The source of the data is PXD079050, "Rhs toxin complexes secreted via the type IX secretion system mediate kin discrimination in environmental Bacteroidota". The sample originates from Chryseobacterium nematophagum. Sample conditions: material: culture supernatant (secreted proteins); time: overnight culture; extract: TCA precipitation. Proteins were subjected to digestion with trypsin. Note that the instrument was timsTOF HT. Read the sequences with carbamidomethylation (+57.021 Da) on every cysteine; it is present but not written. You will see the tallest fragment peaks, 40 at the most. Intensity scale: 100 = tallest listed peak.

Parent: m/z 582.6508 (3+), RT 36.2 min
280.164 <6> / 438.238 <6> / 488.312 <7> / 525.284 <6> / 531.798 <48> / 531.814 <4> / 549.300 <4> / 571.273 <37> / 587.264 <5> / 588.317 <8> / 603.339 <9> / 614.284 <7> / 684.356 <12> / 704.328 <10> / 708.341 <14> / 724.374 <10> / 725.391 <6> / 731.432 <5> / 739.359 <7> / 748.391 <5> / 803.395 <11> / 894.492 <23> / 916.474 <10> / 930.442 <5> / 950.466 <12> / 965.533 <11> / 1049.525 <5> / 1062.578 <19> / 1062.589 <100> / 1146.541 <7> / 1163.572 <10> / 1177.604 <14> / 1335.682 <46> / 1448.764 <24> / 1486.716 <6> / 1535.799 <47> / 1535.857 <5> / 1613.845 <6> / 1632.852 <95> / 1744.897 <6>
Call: IPSISADPAYKDEVLK, probability 99%
Molecular formula: C79H128N18O26
Calculated mass: 1744.9247 Da
Source protein: Dipeptidase (D1632_11860, A0A3M7L6U5)
Position in protein: 25-40
Fragment matches: y4 488.312; y5 603.339; y6 731.432; y7 894.492; y8 965.533; y9 1062.578; y9(2+) 531.798; y10 1177.604; y12 1335.682; y13 1448.764; y14 1535.799; y15 1632.852; b7 684.356; b3-H2O 280.164; PSISAD internal 571.273; PAYKDE internal 704.328